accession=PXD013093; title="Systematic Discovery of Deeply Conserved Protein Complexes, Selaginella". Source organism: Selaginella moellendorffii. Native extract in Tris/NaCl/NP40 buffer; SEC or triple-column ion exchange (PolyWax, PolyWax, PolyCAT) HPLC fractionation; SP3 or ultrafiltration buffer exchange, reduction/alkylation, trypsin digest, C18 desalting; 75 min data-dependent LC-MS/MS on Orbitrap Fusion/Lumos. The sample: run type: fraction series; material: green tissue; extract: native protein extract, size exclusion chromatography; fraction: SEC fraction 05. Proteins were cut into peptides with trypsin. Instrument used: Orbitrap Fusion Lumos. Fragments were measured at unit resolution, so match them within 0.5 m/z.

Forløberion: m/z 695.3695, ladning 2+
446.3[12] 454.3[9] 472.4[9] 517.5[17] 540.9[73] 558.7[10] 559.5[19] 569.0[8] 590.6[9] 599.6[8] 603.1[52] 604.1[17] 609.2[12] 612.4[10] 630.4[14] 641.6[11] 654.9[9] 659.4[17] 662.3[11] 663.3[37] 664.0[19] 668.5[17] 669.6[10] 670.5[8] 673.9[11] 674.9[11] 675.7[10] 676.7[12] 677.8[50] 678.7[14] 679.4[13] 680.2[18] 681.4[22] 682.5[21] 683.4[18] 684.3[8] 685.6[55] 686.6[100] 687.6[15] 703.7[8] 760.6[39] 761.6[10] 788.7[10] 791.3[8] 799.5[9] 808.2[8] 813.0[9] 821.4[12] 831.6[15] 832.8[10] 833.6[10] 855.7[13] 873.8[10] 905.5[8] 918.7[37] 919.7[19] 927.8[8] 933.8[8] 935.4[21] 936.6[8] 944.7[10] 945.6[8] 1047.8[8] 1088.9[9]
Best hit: TAEGLSAGSVAALSR
Reliability: very strong
Modified residues: none | Chemical formula: C57H100N18O22 | Theoretical neutral mass: 1388.7260 Da | Mass error: -1.1 ppm | Intensity explained: 31% | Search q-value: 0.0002 | Source protein: Conserved oligomeric Golgi complex subunit 7 (SELMODRAFT_148467, D8RMU2) | Location: 94-108 | Taxon: Selaginella moellendorffii | Neutral mass: 1388.724 Da | Residues the ladder does not order: T1-E3, G4-L5, S9-V10, A12-R15
Assignments: 446.3 (y4) | 454.3 (b5-H2O) | 472.4 (b5) | 517.5 (y5) | 559.5 (b6) | 599.6 (y6-NH3) | 612.4 (b7-H2O) | 630.4 (b7) | 686.6 (precursor-H2O^2) | 703.7 (y7) | 760.6 (y8) | 761.6 (y8 M+1) | 831.6 (y9) | 855.7 (b10-H2O) | 918.7 (y10) | 919.7 (y10 M+1) | 1088.9 (y12)